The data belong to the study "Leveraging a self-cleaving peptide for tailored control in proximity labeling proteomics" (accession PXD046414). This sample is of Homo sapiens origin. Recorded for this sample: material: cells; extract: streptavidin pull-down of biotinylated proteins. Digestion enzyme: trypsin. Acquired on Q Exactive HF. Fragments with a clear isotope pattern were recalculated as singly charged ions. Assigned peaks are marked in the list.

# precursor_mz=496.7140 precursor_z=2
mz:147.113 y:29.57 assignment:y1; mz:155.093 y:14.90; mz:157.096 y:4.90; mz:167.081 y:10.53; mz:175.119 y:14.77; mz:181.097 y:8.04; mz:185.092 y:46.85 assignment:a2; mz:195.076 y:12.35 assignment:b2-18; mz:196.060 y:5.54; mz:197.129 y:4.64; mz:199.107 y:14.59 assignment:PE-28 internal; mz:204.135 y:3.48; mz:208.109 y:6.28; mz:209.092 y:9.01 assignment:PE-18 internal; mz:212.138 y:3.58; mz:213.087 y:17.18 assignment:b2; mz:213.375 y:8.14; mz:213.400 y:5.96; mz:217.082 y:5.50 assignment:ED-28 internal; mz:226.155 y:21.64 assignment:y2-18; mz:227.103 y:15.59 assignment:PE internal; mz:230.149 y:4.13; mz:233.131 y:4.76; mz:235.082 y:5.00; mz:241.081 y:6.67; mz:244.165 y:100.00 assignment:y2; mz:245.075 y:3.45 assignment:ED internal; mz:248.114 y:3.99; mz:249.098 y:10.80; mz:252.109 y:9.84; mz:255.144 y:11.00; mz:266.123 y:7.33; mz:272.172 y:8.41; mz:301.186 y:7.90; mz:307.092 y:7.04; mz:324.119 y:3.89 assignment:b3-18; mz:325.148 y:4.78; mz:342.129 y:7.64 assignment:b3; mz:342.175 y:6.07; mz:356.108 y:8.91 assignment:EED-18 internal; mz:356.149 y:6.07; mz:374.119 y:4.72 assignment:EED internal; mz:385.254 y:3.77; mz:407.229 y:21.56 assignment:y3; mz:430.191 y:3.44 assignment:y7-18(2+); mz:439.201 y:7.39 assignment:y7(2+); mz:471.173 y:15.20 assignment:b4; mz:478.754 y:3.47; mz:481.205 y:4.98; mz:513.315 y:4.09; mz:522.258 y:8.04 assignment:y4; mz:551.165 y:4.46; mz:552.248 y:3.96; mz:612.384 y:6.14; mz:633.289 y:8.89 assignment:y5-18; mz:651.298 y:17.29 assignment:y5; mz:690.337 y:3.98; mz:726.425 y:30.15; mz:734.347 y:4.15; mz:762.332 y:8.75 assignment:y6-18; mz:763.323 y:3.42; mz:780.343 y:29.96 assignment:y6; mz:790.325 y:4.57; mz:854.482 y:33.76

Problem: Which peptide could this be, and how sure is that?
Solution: DPEEDYPK, probability 99%